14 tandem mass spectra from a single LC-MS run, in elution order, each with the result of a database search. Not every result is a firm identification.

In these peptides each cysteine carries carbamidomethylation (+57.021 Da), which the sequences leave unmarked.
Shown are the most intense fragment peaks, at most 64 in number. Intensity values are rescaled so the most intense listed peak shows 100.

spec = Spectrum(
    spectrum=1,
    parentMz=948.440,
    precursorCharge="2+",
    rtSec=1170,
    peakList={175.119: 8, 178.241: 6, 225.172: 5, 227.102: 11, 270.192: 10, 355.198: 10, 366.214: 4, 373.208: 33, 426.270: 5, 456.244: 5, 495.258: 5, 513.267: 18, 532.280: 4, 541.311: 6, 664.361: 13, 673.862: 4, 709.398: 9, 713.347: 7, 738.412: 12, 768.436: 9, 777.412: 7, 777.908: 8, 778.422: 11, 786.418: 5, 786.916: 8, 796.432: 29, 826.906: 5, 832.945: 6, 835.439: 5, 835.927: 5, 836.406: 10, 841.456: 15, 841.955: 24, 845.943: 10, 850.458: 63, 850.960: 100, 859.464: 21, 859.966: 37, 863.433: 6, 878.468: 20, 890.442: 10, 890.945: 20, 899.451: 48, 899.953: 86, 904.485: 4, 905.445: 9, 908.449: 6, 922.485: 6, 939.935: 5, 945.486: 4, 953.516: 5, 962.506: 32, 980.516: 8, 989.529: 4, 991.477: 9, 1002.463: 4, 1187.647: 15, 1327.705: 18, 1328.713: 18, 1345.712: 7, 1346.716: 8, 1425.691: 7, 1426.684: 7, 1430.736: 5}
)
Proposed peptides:
1) RLPSSPASPS[+79.9663]PKGT[+79.9663]PEK, 0.98
Elemental formula: C75H128N22O31P2
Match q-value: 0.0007
Assignments: {"899.953": "p-H3PO4^2 13C", "899.451": "p-H3PO4^2", "373.208": "y3", "962.506": "b10-H3PO4", "796.432": "b8", "513.267": "y5-H3PO4", "1187.647": "b12-H3PO4", "738.412": "y7-H3PO4", "778.422": "b8-H2O", "355.198": "y3-H2O", "270.192": "b2", "709.398": "b7", "768.436": "a8", "1426.684": "b14-H3PO4 13C", "1425.691": "b14-H3PO4", "713.347": "b14-H3PO4^2", "541.311": "b5", "456.244": "y4-H3PO4", "939.935": "p-NH3^2", "1002.463": "y9-H3PO4"}

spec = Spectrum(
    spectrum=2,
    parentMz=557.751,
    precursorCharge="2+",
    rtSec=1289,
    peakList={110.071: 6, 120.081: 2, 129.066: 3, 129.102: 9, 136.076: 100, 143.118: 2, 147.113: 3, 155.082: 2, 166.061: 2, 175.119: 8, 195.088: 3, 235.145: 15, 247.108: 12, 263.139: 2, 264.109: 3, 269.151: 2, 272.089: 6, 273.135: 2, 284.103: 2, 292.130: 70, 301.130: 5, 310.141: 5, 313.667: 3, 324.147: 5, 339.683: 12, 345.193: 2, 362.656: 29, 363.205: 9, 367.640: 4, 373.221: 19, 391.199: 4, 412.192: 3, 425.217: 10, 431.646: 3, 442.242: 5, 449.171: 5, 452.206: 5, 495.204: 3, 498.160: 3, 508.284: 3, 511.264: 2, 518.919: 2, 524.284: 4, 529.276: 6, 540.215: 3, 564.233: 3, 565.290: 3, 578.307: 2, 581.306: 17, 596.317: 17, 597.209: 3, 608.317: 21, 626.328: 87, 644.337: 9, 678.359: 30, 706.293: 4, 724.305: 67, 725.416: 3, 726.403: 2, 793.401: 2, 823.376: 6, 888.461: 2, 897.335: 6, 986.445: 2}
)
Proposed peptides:
1) GAYVPSS[+79.9663]PTR, 0.98
Elemental formula: C45H72N13O18P
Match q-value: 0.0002
Assignments: {"136.076": "imm Y", "626.328": "y6-H3PO4", "292.130": "b3", "724.305": "y6", "362.656": "y6^2", "373.221": "y3", "235.145": "YV-CO internal", "363.205": "y7-H3PO4^2", "175.119": "y1", "823.376": "y7", "529.276": "y5-H3PO4", "442.242": "y4-H3PO4", "391.199": "b4", "706.293": "y6-H2O", "412.192": "y7^2", "540.215": "y4", "313.667": "y6-H3PO4^2", "129.066": "b2", "263.139": "YV internal", "986.445": "y8", "888.461": "y8-H3PO4"}

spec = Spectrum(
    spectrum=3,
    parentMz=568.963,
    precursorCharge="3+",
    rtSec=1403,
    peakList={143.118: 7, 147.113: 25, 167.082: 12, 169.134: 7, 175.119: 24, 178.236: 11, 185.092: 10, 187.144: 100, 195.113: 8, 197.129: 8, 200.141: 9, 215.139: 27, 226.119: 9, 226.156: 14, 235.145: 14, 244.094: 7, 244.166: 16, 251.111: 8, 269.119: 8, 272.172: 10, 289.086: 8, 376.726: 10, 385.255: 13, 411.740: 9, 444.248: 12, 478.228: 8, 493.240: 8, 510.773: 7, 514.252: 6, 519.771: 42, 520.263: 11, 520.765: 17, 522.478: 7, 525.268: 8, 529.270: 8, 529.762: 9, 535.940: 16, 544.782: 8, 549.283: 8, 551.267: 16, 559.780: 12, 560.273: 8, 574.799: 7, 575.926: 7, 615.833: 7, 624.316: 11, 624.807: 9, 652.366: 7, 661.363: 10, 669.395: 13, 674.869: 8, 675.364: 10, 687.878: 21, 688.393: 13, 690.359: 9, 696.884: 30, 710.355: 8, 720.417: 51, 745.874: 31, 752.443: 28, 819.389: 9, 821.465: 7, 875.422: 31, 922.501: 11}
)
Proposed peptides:
1) TLAGDVKTS[+79.9663]PPRSAPK, 0.95
Elemental formula: C70H122N21O26P
Assignments: {"187.144": "a2", "745.874": "y14^2", "696.884": "y14-H3PO4^2", "752.443": "y7", "215.139": "b2", "147.113": "y1", "244.166": "y2", "226.156": "y2-H2O", "444.248": "DVKT internal", "922.501": "y9-H3PO4", "661.363": "y13-H3PO4^2", "376.726": "y7^2", "710.355": "y13^2", "197.129": "b2-H2O", "821.465": "y8-H3PO4", "244.094": "AGD internal", "574.799": "y10^2"}

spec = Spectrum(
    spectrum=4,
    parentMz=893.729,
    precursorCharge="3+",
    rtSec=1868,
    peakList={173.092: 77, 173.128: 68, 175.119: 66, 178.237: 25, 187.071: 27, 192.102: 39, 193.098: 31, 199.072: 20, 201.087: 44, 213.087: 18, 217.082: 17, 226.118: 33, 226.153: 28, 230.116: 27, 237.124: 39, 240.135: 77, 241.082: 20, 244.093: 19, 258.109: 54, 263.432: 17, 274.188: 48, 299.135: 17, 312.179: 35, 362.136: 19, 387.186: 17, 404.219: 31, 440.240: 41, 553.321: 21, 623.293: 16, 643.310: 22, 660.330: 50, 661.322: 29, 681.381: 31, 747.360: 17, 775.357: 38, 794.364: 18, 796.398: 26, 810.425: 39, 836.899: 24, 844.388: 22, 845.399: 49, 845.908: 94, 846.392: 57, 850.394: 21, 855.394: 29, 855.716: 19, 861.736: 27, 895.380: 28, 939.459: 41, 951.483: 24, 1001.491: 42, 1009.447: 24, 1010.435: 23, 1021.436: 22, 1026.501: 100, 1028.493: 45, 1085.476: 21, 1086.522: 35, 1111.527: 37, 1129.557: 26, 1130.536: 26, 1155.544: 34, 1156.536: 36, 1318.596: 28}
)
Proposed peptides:
1) AEGYEKTDDVSEKTS[+79.9663]LADQEEVR, 0.80
2) AEGYEKTDDVSEKT[+79.9663]SLADQEEVR, 0.10
Assignments (top candidate): {"173.092": "a2", "175.119": "y1", "846.392": "y7", "258.109": "b3", "660.330": "y5", "274.188": "y2", "1028.493": "y9-H3PO4", "201.087": "b2", "775.357": "y6", "230.116": "a3", "1129.557": "y10-H3PO4", "1010.435": "b18^2", "643.310": "y5-NH3"}

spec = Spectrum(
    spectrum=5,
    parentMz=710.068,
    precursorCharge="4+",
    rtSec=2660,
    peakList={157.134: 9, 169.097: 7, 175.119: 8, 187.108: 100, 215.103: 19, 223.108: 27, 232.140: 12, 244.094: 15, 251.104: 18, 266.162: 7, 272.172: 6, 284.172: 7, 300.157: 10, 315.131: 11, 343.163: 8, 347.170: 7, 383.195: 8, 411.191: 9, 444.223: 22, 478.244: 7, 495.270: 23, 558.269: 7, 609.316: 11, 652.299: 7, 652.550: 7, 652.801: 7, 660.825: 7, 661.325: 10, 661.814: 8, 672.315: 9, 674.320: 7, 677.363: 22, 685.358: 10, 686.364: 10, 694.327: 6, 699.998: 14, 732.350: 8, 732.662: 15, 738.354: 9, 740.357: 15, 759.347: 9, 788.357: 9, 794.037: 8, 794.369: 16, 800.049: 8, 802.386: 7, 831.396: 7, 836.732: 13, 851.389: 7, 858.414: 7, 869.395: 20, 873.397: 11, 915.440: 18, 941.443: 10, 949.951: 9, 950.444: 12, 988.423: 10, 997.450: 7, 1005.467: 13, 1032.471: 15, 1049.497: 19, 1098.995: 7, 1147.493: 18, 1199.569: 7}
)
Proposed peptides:
1) DVQDAIAQS[+79.9663]PEKEAKDYEMNPNHK, 0.99
Elemental formula: C116H182N33O46PS
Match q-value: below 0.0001
Assignments: {"187.108": "a2", "495.270": "y4", "869.395": "y7", "1049.497": "y18-H3PO4^2", "215.103": "b2", "1147.493": "y9", "915.440": "y15^2", "794.369": "y20^3 13C", "740.357": "y6", "732.662": "y18^3", "244.094": "QD internal", "1032.471": "y8", "609.316": "y5", "315.131": "QDA internal", "300.157": "DAI internal", "949.951": "y16-H3PO4^2", "794.037": "y20^3", "343.163": "b3", "284.172": "y2", "851.389": "y7-H2O", "478.244": "y4-NH3", "266.162": "y2-H2O", "802.386": "y13^2"}

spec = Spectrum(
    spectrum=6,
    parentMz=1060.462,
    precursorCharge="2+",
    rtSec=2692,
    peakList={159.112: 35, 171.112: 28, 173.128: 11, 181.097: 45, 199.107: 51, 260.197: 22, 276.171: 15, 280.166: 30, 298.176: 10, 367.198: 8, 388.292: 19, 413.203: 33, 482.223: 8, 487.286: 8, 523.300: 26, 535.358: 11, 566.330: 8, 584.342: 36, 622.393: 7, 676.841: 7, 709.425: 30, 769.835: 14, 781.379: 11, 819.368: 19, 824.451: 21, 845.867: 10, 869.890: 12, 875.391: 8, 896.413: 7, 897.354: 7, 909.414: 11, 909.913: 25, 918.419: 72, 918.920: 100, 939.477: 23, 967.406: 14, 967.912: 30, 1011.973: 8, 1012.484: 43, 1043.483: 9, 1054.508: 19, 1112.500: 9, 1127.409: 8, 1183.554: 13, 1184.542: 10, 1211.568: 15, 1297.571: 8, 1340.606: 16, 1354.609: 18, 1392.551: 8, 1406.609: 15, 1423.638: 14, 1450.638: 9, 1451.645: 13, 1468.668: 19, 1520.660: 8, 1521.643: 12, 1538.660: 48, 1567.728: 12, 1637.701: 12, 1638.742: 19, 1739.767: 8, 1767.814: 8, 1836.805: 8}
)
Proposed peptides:
1) SVPTVDS[+79.9663]GNEDDDSSFKIK, 0.99
Elemental formula: C85H135N22O39P
Assignments: {"918.920": "y17-H3PO4^2 13C", "918.419": "y17-H3PO4^2", "1538.660": "y14-H3PO4", "159.112": "a2", "413.203": "PTVD internal", "280.166": "VPT-H2O internal", "709.425": "y6", "967.912": "y17^2 13C", "939.477": "y8", "260.197": "y2", "824.451": "y7", "1054.508": "y9", "388.292": "y3", "819.368": "y15-H3PO4^2", "1354.609": "y12", "1423.638": "y13-H3PO4", "769.835": "y14-H3PO4^2", "967.406": "y17^2", "1183.554": "y10", "869.890": "y16-H3PO4^2", "535.358": "y4", "298.176": "VPT internal", "367.198": "b4-H2O", "622.393": "y5"}

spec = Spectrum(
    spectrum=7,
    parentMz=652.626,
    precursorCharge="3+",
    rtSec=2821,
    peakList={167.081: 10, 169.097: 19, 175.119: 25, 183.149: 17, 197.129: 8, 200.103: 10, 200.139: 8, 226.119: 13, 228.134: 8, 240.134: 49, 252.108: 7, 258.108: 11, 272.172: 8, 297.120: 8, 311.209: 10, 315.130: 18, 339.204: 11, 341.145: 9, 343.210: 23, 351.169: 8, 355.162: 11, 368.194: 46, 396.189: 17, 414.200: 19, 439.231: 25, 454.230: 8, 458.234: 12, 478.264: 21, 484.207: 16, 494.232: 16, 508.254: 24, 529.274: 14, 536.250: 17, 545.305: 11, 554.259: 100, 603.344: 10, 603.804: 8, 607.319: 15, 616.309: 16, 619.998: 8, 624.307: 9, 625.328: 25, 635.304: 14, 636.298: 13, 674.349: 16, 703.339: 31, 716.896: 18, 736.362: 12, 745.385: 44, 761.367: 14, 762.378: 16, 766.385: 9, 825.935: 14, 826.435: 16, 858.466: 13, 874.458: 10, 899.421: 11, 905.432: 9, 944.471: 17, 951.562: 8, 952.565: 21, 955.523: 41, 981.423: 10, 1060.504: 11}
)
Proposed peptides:
1) S[+79.9663]PSDSSTASTPIAEQIER, 0.75
2) another sequence or form, 0.25
Assignments: {"745.385": "y6", "955.523": "y8", "175.119": "y1", "478.264": "y8^2", "674.349": "y5", "858.466": "y7", "545.305": "y4", "167.081": "b2-H3PO4"}

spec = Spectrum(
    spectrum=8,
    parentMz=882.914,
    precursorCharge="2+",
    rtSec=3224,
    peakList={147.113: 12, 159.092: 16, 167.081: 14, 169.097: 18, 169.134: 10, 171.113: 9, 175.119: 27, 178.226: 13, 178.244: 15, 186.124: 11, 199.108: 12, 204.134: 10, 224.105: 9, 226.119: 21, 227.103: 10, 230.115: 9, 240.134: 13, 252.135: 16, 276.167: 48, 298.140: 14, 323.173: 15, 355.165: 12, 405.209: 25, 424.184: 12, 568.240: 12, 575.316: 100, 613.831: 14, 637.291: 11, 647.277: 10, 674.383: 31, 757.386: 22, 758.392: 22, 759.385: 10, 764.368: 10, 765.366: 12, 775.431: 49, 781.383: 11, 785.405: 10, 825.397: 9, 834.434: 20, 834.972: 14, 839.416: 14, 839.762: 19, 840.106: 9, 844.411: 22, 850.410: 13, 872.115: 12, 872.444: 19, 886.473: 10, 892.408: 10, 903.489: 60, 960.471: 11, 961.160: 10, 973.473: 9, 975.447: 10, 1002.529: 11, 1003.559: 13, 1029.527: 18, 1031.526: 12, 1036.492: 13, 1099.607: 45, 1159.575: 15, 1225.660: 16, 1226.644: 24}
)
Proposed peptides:
1) [-17.0265]-QSVGSGS[+79.9663]PVQTVGLETR, 0.90
2) [-17.0265]-QSVGS[+79.9663]GSPVQTVGLETR, 0.05
Elemental formula: C70H118N21O30P
Assignments (top candidate): {"575.316": "y5", "903.489": "y8", "775.431": "y7", "276.167": "y2", "1099.607": "y10", "674.383": "y6", "175.119": "y1", "405.209": "y3", "1225.660": "y12-H3PO4", "298.140": "b3", "568.240": "b7-H3PO4", "355.165": "b4", "424.184": "b5-H2O", "892.408": "b10-H3PO4", "230.115": "QT internal", "171.113": "GL internal"}

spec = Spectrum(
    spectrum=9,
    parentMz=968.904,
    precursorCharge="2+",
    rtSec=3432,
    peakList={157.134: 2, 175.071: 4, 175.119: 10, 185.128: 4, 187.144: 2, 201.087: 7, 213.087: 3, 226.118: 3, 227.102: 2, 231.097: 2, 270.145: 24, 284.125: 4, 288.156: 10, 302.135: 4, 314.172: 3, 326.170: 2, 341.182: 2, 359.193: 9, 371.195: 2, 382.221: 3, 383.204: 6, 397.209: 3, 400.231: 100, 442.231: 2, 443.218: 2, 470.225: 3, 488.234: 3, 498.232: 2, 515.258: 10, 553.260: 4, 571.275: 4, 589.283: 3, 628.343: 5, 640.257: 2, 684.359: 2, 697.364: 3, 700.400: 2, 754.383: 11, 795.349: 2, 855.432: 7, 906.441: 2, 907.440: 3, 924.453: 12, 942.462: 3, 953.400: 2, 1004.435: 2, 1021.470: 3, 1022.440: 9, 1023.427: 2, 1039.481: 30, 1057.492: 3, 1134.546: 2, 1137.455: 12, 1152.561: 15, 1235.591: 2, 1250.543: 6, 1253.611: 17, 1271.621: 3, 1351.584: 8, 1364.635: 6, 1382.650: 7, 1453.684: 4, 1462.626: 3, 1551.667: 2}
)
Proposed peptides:
1) SSLAETLDS[+79.9663]TGS[+79.9663]LDPQR, 0.95
Elemental formula: C72H123N21O37P2
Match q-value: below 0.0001
Assignments: {"400.231": "y3", "270.145": "b3-H2O", "1137.455": "y10-H3PO4", "754.383": "y7-H3PO4", "175.119": "y1", "288.156": "b3", "515.258": "y4", "1022.440": "y9-H3PO4", "359.193": "b4", "1351.584": "y12-H3PO4", "855.432": "y8-H3PO4", "201.087": "AE internal", "1250.543": "y11-H3PO4", "383.204": "y3-NH3", "628.343": "y5", "284.125": "AET-H2O internal", "185.128": "LA internal", "302.135": "AET internal", "571.275": "b6-H2O", "175.071": "b2", "382.221": "y3-H2O", "213.087": "DP internal", "589.283": "b6", "314.172": "LAE internal", "697.364": "y6-H3PO4", "226.118": "PQ internal", "470.225": "b5-H2O", "488.234": "b5", "498.232": "y4-NH3", "684.359": "b7-H2O", "341.182": "b4-H2O", "157.134": "LA-CO internal", "795.349": "y6", "1551.667": "y14-H3PO4", "231.097": "ET internal", "326.170": "LDP internal"}

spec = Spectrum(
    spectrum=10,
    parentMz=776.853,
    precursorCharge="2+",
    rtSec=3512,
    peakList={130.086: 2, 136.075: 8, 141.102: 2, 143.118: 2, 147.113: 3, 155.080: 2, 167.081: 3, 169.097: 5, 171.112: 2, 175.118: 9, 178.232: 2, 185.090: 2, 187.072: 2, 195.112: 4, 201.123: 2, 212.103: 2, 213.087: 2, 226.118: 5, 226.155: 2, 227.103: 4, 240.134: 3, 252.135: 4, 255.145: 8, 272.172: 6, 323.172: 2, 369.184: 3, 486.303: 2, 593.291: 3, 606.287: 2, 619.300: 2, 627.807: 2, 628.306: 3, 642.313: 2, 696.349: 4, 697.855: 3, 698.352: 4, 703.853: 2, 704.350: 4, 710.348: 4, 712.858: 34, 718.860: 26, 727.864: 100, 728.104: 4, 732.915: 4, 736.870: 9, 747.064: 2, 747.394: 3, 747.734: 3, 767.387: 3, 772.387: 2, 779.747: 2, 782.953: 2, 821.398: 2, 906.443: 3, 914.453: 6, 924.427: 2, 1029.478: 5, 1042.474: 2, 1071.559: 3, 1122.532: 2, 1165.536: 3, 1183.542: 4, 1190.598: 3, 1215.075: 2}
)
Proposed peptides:
1) LSS[+79.9663]RDFAFYNPR, 0.95
Elemental formula: C67H98N19O22P
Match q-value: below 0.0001
Assignments: {"727.864": "p-H3PO4^2", "175.118": "y1", "255.145": "y2-NH3", "136.075": "imm Y", "272.172": "y2", "914.453": "y7", "1029.478": "y8", "1183.542": "b10-H3PO4", "696.349": "y5", "767.387": "y6", "369.184": "y3-NH3", "593.291": "y9^2", "906.443": "b8-H3PO4", "628.306": "y10-H3PO4^2 13C", "627.807": "y10-H3PO4^2", "201.123": "b2", "212.103": "NP internal"}

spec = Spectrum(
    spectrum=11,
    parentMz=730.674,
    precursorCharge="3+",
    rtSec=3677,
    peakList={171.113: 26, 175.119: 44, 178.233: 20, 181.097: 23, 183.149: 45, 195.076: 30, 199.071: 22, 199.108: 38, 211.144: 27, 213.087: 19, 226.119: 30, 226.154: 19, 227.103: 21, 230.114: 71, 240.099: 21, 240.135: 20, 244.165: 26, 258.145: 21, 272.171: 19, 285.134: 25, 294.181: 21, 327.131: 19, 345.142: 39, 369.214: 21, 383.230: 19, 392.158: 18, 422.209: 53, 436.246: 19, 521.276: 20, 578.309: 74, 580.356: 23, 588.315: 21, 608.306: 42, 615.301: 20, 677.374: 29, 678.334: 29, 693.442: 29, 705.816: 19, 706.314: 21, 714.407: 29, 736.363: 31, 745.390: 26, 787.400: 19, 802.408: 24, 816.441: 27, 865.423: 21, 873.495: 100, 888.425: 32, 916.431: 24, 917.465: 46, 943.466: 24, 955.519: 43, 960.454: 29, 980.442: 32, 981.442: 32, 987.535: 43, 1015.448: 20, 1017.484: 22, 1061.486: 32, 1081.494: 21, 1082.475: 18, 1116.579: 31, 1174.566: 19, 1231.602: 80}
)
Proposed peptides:
1) LPTAVSLYS[+79.9663]PTDEQSVM[+15.9949]QK, 0.95
Elemental formula: C91H149N22O36PS
Assignments: {"422.209": "y3", "183.149": "a2", "608.306": "y5", "345.142": "EQS internal", "981.442": "y17-H2O^2", "980.442": "y8", "736.363": "y6", "211.144": "b2", "1017.484": "y9-CH4SO", "1081.494": "y9", "258.145": "y2-NH3", "706.314": "y12-H3PO4^2 13C", "294.181": "b3-H2O", "369.214": "PTAV internal", "865.423": "y7", "521.276": "y4", "705.816": "y12-H3PO4^2", "383.230": "b4", "327.131": "EQS-H2O internal"}

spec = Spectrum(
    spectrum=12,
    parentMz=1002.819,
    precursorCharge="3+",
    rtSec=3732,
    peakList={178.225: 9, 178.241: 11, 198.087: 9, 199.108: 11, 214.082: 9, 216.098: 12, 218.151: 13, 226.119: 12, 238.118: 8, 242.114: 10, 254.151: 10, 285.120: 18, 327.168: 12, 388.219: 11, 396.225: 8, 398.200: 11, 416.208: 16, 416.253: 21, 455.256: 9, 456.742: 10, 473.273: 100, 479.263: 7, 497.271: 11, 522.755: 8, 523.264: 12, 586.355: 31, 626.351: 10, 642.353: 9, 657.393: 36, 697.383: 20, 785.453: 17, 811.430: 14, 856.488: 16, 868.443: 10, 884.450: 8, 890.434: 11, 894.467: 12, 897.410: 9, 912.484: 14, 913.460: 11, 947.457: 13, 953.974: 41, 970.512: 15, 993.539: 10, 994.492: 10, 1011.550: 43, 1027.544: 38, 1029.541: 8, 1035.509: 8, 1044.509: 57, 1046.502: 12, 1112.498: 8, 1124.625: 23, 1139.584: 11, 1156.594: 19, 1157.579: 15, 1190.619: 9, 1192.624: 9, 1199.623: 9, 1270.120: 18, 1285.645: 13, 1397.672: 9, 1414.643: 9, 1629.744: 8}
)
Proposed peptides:
1) KSAEPLANTVLAS[+79.9663]ETEEEGNAQALGPTAK, 0.75
2) KSAEPLANTVLASET[+79.9663]EEEGNAQALGPTAK, 0.20
Assignments (top candidate): {"473.273": "y5", "1011.550": "b10", "1027.544": "y11", "657.393": "y7", "586.355": "y6", "1124.625": "b11", "416.253": "y4", "697.383": "b7", "1156.594": "y12", "785.453": "y8", "856.488": "y9", "416.208": "b4", "970.512": "y10", "912.484": "b9", "811.430": "b8", "1285.645": "y13", "218.151": "y2", "216.098": "NT internal", "894.467": "b9-H2O", "327.168": "GPTA internal", "1139.584": "y12-NH3", "388.219": "a4", "497.271": "b10-H2O^2", "398.200": "b4-H2O", "199.108": "b2-NH3", "993.539": "b10-H2O", "456.742": "b9^2", "626.351": "b6", "198.087": "NT-H2O internal", "1397.672": "y14-NH3", "455.256": "y5-H2O", "396.225": "PLAN internal"}

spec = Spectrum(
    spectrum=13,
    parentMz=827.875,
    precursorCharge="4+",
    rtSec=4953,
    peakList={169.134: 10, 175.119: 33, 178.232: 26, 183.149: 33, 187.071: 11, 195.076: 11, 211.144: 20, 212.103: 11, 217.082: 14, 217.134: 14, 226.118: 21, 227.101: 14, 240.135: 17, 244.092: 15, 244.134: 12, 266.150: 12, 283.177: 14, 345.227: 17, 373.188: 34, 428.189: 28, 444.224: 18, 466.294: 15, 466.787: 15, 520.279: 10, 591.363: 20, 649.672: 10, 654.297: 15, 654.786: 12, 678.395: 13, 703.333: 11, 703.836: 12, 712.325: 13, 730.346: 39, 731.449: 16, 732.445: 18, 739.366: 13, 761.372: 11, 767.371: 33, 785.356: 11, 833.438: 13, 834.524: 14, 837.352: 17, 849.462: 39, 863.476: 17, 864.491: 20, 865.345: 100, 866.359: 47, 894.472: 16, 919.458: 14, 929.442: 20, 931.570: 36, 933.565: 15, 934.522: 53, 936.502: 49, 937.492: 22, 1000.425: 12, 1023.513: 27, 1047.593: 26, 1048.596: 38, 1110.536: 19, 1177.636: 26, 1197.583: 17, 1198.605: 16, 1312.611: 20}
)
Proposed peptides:
1) RSDS[+79.9663]PEIPFQAATGSSDGLDSSSSGNSFVGLR, 0.75
2) RS[+79.9663]DSPEIPFQAATGSSDGLDSSSSGNSFVGLR, 0.15
Assignments (top candidate): {"865.345": "b7", "936.502": "y9", "849.462": "y8", "373.188": "PFQ internal", "175.119": "y1", "767.371": "b7-H3PO4", "428.189": "b4-H3PO4", "1023.513": "y10", "1312.611": "y13", "591.363": "y5", "444.224": "PFQA internal", "345.227": "y3", "1197.583": "y12", "837.352": "a7", "919.458": "y9-NH3", "678.395": "y6", "654.786": "b11^2"}

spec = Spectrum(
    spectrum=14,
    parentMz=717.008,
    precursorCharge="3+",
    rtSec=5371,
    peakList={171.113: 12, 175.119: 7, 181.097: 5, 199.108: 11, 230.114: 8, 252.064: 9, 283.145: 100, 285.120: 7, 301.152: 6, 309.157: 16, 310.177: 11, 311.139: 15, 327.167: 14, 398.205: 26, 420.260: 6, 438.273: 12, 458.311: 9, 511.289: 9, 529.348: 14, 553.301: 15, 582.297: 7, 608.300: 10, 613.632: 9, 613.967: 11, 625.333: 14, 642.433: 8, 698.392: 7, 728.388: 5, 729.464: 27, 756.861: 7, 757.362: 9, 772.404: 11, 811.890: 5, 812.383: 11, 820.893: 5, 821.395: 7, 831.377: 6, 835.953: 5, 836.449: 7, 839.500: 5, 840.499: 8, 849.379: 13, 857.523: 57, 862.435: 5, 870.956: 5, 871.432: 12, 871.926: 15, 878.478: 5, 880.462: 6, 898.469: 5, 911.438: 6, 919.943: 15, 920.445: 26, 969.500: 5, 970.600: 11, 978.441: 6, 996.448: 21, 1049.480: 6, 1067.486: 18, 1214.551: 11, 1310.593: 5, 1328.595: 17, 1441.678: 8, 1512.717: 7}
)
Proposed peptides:
1) GSSLSGSLCSLLES[+79.9663]QSTSLR, 0.45
2) another sequence or form, 0.55
Assignments: {"327.167": "b4-H2O", "849.379": "b9", "175.119": "y1", "831.377": "b9-H2O", "1049.480": "b11"}
Further peaks fit a co-eluting peptide: QYKPVVYSNTIQSLAAIVR, charge 3, m/z 717.41; its peaks: y4 458.311, y5 529.348, y6 642.433, y7 729.464, y8 857.523, b7 878.478, y9 970.600

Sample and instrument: Sample origin: Mus musculus. Recorded for this sample: strain: C57; material: sensorimotor cortex homogenate; treatment: monomeric alpha-synuclein (control); time: 3 months post-injection; extract: phosphopeptide enrichment (PolyMAC). The peptides come from proteins digested with trypsin. The measurements used Orbitrap Fusion Lumos as the mass spectrometer and HCD for fragmentation.